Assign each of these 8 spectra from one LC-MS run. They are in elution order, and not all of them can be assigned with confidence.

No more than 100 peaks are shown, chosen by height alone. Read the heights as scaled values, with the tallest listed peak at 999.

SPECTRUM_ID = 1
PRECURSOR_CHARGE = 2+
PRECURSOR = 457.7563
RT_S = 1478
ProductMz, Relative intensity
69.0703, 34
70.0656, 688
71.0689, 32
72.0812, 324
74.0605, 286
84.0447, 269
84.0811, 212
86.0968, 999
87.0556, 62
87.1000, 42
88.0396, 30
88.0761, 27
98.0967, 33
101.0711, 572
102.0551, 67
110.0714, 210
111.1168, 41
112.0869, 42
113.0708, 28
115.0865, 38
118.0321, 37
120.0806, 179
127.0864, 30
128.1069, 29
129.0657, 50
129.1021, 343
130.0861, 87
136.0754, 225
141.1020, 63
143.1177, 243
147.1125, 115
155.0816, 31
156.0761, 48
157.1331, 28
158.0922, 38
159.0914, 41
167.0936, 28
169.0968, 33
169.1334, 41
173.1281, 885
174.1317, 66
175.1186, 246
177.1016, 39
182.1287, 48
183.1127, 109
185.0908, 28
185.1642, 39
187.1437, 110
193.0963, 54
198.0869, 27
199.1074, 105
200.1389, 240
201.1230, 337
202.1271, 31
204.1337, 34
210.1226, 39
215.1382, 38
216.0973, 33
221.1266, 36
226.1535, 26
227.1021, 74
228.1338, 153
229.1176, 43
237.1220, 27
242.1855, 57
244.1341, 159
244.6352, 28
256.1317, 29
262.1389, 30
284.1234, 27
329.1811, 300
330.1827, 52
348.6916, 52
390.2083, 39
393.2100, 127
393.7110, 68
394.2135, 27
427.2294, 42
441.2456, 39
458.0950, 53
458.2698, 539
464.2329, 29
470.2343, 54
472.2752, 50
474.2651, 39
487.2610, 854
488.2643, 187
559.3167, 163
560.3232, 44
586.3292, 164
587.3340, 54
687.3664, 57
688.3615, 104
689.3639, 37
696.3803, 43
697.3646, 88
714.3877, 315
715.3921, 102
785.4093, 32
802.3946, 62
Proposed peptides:
* TVQVPGTGR (99%)
Molecular formula: C38H67N13O13; Theoretical neutral mass: 913.4981 Da; Error: -0.1 ppm; Explained intensity: 54%; Backbone bonds with an ion: 5 of 8; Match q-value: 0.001; Neutral mass: 913.498 Da; Specificity: one end was not made by the enzyme
Peak annotations: imm P (70.0656), imm P iso1 (71.0689), imm V (72.0812), a1 (74.0605), imm Q-NH3 (84.0447), imm Q (101.0711), imm R-NH3 (112.0869), internal PG-CO (127.0864), internal PG (155.0816), y1-NH3 (158.0922), a2 (173.1281), a2 iso1 (174.1317), y1 (175.1186), b2-H2O (183.1127), internal GTG-H2O (198.0869), internal VQ-CO (200.1389), b2 (201.1230), b2 iso1 (202.1271), internal GTG (216.0973), internal VQ (228.1338), y5++ (244.1341), y5++ iso1 (244.6352), b3 (329.1811), b3 iso1 (330.1827), y7-H2O++ (348.6916), y4 (390.2083), y5-NH3 (470.2343), y5 (487.2610), y5 iso1 (488.2643), y6 (586.3292), y6 iso1 (587.3340), y7-H2O (696.3803), y7-NH3 (697.3646), y7 (714.3877), y7 iso1 (715.3921)

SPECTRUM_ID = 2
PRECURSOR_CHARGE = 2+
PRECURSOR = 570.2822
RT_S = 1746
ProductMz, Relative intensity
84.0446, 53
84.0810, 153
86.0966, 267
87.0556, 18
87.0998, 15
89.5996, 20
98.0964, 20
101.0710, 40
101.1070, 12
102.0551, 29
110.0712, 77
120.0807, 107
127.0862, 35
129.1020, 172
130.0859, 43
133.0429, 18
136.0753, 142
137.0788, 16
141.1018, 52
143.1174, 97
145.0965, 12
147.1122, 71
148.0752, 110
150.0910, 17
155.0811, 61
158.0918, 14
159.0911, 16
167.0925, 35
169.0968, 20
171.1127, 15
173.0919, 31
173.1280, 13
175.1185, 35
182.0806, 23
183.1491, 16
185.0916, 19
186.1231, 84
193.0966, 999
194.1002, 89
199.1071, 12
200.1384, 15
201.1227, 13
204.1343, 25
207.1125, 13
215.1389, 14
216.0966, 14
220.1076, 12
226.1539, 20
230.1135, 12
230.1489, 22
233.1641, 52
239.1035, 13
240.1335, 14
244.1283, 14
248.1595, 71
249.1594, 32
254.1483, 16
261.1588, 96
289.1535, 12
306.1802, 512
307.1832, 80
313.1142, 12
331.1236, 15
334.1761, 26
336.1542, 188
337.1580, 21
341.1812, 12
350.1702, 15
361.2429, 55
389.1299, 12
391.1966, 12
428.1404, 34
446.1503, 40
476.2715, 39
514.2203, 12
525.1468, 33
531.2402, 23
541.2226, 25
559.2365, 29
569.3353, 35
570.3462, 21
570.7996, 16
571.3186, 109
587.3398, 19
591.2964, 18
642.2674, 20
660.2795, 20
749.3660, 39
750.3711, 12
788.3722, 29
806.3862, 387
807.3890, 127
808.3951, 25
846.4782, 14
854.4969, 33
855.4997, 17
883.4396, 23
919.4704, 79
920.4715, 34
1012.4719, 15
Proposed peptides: no peptide assigned
Neutral mass: 1138.550 Da

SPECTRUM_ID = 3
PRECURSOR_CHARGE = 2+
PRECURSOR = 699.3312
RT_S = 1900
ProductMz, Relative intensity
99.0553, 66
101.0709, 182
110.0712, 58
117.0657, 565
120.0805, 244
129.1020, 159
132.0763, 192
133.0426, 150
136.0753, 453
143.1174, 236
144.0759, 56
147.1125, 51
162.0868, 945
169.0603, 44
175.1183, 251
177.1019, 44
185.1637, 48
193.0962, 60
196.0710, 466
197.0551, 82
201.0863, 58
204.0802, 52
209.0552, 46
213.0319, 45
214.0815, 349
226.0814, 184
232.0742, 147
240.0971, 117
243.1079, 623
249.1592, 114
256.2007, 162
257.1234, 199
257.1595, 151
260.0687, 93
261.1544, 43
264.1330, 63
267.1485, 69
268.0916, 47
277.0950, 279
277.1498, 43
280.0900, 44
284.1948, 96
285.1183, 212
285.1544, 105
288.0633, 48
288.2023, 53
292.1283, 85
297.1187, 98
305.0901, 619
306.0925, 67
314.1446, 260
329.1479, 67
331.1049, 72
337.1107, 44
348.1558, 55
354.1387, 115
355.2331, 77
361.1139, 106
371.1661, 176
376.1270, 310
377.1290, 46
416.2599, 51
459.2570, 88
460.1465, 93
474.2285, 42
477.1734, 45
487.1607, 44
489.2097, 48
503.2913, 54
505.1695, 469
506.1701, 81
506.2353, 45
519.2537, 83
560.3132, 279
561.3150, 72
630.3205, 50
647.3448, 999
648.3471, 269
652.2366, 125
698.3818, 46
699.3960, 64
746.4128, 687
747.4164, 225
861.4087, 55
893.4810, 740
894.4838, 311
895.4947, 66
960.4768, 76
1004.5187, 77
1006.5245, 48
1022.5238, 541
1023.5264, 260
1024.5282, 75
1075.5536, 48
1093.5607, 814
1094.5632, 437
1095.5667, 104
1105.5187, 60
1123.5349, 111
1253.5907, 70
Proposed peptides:
* [Carbamidomethyl]-SC[Carbamidomethyl]AEFVSGSQLR (85%)
Molecular formula: C57H92N18O21S; Theoretical neutral mass: 1396.6405 Da; Error: +5.2 ppm; Explained intensity: 57%; Backbone bonds with an ion: 11 of 11; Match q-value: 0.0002; Neutral mass: 1396.648 Da
Peak annotations: imm Q (101.0709), a1 (117.0657), imm F (120.0805), imm C(cam) (133.0426), y1 (175.1183), internal AE (201.0863), internal C[Carbamidomethyl]A-CO (204.0802), internal C[Carbamidomethyl]A (232.0742), a2 (277.0950), y2 (288.2023), b2 (305.0901), b2 iso1 (306.0925), internal AEF (348.1558), internal C[Carbamidomethyl]AE (361.1139), b3 (376.1270), b3 iso1 (377.1290), y3 (416.2599), a4 (477.1734), b4-H2O (487.1607), y4 (503.2913), b4 (505.1695), b4 iso1 (506.1701), y5 (560.3132), y5 iso1 (561.3150), y6-NH3 (630.3205), y6 (647.3448), y6 iso1 (648.3471), b5 (652.2366), y7 (746.4128), y7 iso1 (747.4164), y8 (893.4810), y8 iso1 (894.4838), y8 iso2 (895.4947), y9-H2O (1004.5187), y9 (1022.5238), y9 iso1 (1023.5264), y9 iso2 (1024.5282), y10-H2O (1075.5536), y10 (1093.5607), y10 iso1 (1094.5632), y10 iso2 (1095.5667), y11 (1253.5907)

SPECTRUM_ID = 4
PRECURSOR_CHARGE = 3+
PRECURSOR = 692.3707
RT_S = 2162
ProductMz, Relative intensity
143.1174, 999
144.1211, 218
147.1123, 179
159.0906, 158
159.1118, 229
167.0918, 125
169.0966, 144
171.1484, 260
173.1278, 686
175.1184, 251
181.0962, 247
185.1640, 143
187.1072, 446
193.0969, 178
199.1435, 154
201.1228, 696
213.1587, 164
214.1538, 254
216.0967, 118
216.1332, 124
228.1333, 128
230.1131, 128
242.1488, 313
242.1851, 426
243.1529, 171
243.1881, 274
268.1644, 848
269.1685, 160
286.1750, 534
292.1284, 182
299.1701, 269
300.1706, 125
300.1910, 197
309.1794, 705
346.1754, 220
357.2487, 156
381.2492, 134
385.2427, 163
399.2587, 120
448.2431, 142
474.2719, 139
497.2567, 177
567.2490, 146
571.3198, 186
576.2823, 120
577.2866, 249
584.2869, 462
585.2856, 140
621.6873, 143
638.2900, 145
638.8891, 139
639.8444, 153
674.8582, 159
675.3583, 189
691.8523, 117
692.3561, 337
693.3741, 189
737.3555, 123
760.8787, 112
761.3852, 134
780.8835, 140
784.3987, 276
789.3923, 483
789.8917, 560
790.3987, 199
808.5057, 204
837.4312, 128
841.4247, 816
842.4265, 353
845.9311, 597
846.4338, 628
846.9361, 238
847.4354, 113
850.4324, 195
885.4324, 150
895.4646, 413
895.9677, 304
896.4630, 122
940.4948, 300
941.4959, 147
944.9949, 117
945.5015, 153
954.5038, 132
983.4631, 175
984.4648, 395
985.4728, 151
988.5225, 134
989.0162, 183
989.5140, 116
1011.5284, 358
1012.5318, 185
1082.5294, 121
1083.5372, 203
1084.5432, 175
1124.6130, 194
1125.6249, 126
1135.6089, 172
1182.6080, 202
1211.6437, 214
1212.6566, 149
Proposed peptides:
* VSVVLGGDHSLAVGSISGH[Carbamidomethyl]AR (75%)
Neutral mass: 2074.090 Da
Peak annotations: a2 (159.1118), b2-H2O (169.0966), y1 (175.1184), b2 (187.1072), internal LGG (228.1333), b3-H2O (268.1644), b3-H2O iso1 (269.1685), b3 (286.1750), a4 (357.2487), b4 (385.2427), internal SVVL (399.2587), y4 (497.2567), y5 (584.2869), y5 iso1 (585.2856), y13++ (674.8582), y13++ iso1 (675.3583), y15++ (760.8787), y15++ iso1 (761.3852), y16-NH3++ (780.8835), y7 (784.3987), y16++ (789.3923), y16++ iso1 (789.8917), y16++ iso2 (790.3987), y8 (841.4247), y8 iso1 (842.4265), y17++ (845.9311), y17++ iso1 (846.4338), y17++ iso2 (846.9361), y17++ iso3 (847.4354), y18++ (895.4646), y18++ iso1 (895.9677), y18++ iso2 (896.4630), y9 (940.4948), y9 iso1 (941.4959), y19++ (944.9949), y19++ iso1 (945.5015), y20++ (988.5225), y20++ iso1 (989.0162), y20++ iso2 (989.5140), y10 (1011.5284), y10 iso1 (1012.5318), y11 (1124.6130), y11 iso1 (1125.6249), b12 (1135.6089), y12 (1211.6437), y12 iso1 (1212.6566)

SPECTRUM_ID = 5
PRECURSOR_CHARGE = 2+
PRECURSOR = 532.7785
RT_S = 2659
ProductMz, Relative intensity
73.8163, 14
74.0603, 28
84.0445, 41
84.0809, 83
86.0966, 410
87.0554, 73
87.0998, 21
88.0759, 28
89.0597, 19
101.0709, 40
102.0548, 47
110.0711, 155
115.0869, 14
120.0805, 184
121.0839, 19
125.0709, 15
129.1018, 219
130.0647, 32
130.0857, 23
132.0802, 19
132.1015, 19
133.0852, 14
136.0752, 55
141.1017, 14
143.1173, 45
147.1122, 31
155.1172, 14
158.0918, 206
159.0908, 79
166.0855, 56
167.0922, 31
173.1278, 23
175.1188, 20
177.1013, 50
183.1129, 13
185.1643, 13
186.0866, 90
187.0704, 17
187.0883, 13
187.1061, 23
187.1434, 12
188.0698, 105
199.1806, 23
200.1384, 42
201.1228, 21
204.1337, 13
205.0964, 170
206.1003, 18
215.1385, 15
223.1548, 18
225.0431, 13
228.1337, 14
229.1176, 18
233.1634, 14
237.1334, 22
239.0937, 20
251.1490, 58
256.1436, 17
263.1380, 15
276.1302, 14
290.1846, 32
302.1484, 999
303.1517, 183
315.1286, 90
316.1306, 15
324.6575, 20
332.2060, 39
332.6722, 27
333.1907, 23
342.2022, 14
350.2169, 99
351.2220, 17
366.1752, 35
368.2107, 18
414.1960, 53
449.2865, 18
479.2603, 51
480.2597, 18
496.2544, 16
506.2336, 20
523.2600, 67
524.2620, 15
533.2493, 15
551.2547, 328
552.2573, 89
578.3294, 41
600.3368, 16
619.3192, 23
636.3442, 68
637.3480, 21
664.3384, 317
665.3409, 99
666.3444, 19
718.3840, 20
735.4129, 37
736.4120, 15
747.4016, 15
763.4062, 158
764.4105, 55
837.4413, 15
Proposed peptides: no confident match
Neutral mass: 1063.542 Da

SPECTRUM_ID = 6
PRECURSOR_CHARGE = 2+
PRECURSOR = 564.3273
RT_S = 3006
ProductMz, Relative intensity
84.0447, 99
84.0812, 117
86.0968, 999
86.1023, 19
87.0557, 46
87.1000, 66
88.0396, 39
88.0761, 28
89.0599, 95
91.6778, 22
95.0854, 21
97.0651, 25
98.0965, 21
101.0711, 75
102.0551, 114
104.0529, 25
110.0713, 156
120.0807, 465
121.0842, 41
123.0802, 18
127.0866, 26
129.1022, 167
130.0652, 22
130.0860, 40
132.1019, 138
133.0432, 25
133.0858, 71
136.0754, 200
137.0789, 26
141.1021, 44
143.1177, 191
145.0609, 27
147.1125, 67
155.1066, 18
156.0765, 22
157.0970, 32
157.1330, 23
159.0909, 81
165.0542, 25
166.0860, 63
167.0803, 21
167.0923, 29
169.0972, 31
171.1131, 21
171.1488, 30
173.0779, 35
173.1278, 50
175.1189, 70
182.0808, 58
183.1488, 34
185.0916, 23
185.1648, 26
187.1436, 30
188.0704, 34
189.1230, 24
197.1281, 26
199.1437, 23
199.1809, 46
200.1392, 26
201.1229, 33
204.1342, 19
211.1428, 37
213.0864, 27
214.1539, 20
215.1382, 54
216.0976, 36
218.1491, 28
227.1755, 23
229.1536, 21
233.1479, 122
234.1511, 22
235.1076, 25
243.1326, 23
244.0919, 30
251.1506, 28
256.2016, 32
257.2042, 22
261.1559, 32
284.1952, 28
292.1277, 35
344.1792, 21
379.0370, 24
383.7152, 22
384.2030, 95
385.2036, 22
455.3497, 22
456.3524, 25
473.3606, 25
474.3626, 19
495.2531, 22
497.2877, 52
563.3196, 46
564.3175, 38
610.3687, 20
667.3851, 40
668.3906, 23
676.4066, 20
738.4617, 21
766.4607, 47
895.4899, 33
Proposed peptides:
* VFHLLGVETL (85%)
Molecular formula: C54H86N12O14; Theoretical neutral mass: 1126.6386 Da; Error: +1.2 ppm; Explained intensity: 46%; Backbone bonds with an ion: 7 of 9; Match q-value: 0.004; Neutral mass: 1126.640 Da; Specificity: one end was not made by the enzyme
Peak annotations: imm E-H2O (84.0447), imm L/I (86.0968), imm L/I iso1 (87.1000), imm E (102.0551), imm H (110.0713), imm F (120.0807), imm F iso1 (121.0842), y1 (132.1019), y2-H2O (215.1382), y2 (233.1479), y2 iso1 (234.1511), internal LLG (284.1952), y3-H2O (344.1792), b3 (384.2030), b3 iso1 (385.2036), b4 (497.2877), b5 (610.3687), b6 (667.3851), b6 iso1 (668.3906), a7 (738.4617), b7 (766.4607), b8 (895.4899)

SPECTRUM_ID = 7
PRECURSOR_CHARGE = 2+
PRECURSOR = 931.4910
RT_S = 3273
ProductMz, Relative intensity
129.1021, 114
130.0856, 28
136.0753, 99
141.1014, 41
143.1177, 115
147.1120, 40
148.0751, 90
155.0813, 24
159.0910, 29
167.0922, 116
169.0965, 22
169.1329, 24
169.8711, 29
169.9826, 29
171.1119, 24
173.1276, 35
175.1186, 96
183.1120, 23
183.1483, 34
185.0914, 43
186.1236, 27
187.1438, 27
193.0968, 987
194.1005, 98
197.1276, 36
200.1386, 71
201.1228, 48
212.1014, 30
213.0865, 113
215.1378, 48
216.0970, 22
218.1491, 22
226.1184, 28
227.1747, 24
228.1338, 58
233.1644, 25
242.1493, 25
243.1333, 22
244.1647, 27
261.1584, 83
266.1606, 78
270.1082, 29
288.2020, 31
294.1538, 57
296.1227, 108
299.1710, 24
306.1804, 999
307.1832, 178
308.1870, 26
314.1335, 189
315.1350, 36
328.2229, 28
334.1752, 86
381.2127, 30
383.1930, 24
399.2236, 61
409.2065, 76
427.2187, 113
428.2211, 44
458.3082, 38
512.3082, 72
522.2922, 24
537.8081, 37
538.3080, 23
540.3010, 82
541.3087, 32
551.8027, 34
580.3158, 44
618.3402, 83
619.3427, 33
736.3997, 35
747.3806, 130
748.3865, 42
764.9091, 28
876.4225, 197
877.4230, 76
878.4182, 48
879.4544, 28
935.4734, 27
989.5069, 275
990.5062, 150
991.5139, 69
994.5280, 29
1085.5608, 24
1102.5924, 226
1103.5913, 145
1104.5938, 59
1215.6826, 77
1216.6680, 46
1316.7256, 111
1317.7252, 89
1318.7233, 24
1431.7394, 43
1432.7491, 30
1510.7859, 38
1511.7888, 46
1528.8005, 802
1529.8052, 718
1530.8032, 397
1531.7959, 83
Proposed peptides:
* [Carbamidomethyl]-YLPDTLLLEEC[Carbamidomethyl]GLLR (70%)
Neutral mass: 1860.967 Da
Peak annotations: imm Y (136.0753), internal GL-CO (143.1177), internal GL (171.1119), y1 (175.1186), internal PD-CO (185.0914), internal TL-CO (187.1438), a1 (193.0968), a1 iso1 (194.1005), internal TL-H2O (197.1276), internal PD (213.0865), internal TL (215.1378), internal LL (227.1747), internal LE (243.1333), y2 (288.2020), internal PDT-H2O (296.1227), a2 (306.1804), a2 iso1 (307.1832), a2 iso2 (308.1870), internal PDT (314.1335), internal PDT iso1 (315.1350), internal TLL (328.2229), b2 (334.1752), internal LPDT (427.2187), internal LPDT iso1 (428.2211), y4 (458.3082), internal PDTLL (540.3010), internal PDTLL iso1 (541.3087), y9++ (551.8027), y5 (618.3402), y5 iso1 (619.3427), y6 (747.3806), y6 iso1 (748.3865), y13++ (764.9091), y7 (876.4225), y7 iso1 (877.4230), y8 (989.5069), y8 iso1 (990.5062), y8 iso2 (991.5139), y9-NH3 (1085.5608), y9 (1102.5924), y9 iso1 (1103.5913), y9 iso2 (1104.5938), y10 (1215.6826), y11 (1316.7256), y11 iso1 (1317.7252), y11 iso2 (1318.7233), y12 (1431.7394), y12 iso1 (1432.7491), y13-H2O (1510.7859), y13-NH3 (1511.7888), y13 (1528.8005), y13 iso1 (1529.8052), y13 iso2 (1530.8032), y13 iso3 (1531.7959)

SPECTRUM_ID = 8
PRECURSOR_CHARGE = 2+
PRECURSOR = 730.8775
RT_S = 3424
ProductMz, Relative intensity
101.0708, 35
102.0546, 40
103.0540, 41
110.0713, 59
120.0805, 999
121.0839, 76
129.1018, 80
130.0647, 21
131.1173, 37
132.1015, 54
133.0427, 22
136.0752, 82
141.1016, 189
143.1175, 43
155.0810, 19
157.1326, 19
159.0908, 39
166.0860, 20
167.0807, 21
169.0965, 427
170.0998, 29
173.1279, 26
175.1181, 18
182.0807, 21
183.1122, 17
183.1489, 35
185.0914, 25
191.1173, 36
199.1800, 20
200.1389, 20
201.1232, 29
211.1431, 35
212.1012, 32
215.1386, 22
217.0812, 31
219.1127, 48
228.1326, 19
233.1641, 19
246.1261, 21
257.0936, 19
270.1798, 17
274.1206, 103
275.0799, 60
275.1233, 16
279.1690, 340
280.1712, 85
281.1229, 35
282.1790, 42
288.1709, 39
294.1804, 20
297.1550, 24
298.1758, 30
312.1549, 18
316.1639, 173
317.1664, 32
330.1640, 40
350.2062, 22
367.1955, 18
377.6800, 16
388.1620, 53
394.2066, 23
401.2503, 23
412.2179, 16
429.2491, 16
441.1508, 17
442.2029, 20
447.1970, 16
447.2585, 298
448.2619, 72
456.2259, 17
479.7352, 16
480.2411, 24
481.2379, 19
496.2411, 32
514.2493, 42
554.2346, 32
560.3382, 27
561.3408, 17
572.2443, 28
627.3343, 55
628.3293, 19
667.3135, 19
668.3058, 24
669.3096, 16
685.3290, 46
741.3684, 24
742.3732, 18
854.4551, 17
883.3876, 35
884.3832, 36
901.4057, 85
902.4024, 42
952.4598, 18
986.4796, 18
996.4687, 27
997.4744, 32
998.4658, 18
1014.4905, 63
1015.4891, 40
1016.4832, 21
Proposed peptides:
* LC[Carbamidomethyl]NPSLSELPAFL (99%)
Molecular formula: C66H105N15O20S; Theoretical neutral mass: 1459.7381 Da; Error: +1.6 ppm; Explained intensity: 78%; Backbone bonds with an ion: 9 of 12; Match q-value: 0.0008; Neutral mass: 1459.740 Da; Specificity: one end was not made by the enzyme
Peak annotations: imm E (102.0546), imm F (120.0805), imm F iso1 (121.0839), y1 (132.1015), imm C(cam) (133.0427), internal PA-CO (141.1016), internal PS-H2O (167.0807), internal PA (169.0965), internal PA iso1 (170.0998), internal SL-CO (173.1279), internal SL-H2O (183.1122), internal LP-CO (183.1489), internal PS (185.0914), internal AF-CO (191.1173), internal SL (201.1232), internal LP (211.1431), internal NP (212.1012), internal SE (217.0812), internal AF (219.1127), a2 (246.1261), b2 (274.1206), internal C[Carbamidomethyl]N (275.0799), b2 iso1 (275.1233), y2 (279.1690), y2 iso1 (280.1712), internal LPA (282.1790), internal PSL (298.1758), internal LSE-H2O (312.1549), internal PAF (316.1639), internal PAF iso1 (317.1664), internal LSE (330.1640), y3 (350.2062), b3 (388.1620), internal NPSL (412.2179), y4-H2O (429.2491), y4 (447.2585), y4 iso1 (448.2619), internal PSLSE (514.2493), b5-H2O (554.2346), y5 (560.3382), y5 iso1 (561.3408), b5 (572.2443), internal PSLSEL (627.3343), b6-H2O (667.3135), b6-NH3 (668.3058), b6-NH3 iso1 (669.3096), b6 (685.3290), b8-H2O (883.3876), b8-NH3 (884.3832), b8 (901.4057), b8 iso1 (902.4024), b9-H2O (996.4687), b9-H2O iso1 (997.4744), b9 (1014.4905), b9 iso1 (1015.4891)

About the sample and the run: Sample details: material: liver. The digestion used trypsin. Tandem mass spectra were obtained by HCD.